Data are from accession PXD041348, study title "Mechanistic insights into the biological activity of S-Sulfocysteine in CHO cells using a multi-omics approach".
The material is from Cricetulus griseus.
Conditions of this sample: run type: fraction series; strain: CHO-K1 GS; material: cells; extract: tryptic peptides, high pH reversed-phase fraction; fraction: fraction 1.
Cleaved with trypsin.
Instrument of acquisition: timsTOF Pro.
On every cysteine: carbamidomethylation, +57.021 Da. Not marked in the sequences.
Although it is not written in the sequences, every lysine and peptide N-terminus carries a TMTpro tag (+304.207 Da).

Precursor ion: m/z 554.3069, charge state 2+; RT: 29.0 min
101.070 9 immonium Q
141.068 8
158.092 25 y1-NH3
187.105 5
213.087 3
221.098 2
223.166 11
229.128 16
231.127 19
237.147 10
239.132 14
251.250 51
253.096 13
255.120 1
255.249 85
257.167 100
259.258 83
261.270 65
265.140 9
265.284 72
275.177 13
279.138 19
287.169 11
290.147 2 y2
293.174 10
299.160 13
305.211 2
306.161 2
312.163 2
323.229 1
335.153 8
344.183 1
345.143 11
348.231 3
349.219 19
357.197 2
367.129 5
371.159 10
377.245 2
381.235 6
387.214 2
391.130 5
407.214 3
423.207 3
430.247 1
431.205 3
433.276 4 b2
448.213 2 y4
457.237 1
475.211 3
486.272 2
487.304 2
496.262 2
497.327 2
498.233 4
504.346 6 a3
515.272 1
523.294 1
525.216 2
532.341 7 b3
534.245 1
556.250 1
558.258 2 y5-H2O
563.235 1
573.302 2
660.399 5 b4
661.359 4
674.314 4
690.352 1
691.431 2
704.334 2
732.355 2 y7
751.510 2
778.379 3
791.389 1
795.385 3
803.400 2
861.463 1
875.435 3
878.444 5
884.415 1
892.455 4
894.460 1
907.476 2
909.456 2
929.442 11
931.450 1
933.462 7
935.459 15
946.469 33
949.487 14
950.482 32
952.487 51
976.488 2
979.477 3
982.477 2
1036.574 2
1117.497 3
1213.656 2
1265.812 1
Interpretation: AGVQTGDR, moderate; or QVQGSER, very weak
Another sequence also explains some of the peaks.
Observed mass: 1106.599 Da